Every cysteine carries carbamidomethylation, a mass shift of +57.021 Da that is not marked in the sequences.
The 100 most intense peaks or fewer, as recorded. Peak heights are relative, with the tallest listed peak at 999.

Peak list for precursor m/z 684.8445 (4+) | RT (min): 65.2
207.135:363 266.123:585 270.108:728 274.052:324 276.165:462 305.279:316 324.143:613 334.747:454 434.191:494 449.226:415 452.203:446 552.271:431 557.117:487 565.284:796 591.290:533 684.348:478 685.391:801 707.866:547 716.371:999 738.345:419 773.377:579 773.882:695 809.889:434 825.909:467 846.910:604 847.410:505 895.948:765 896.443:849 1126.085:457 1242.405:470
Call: HWQILPGDPFDNSSRPSQVVAETR
Conf.: probable, 90%
Modifications: none; Elemental formula: C120H182N36O38; Calculated monoisotopic mass: 2735.3416 Da; Precursor error: +2.7 ppm; Cleavages seen: 6 of 23; Taxon: Mus musculus; Precursor neutral mass: 2735.349 Da; Order taken from the database: H1-W2, L5-P9, D11-E22, T23-R24
Assignments:
| m/z | ion |
|---|---|
| 565.28 | b4 |
| 270.11 | int PGD |
| 773.88 | y14++ isotope |
| 324.14 | b2 |
| 846.91 | y15++ |
| 773.38 | y14++ |
| 847.41 | y15++ isotope |
| 434.19 | b3-H2O |
| 276.17 | y2 |
| 452.20 | b3 |

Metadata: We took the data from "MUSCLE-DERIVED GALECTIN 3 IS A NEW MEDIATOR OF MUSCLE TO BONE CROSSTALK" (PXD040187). Sample source (organism): Mus musculus. Cell proteins acetone-precipitated, dissolved in urea, trypsin-digested, reduced with DTT, alkylated with IAA, C18 cleanup; C18 Hypersil Gold 90 min gradient; Q Exactive DDA top7, CID with ion-trap fragment spectra; spectral counting. Enzyme used for proteolysis: trypsin. Measured on Q Exactive.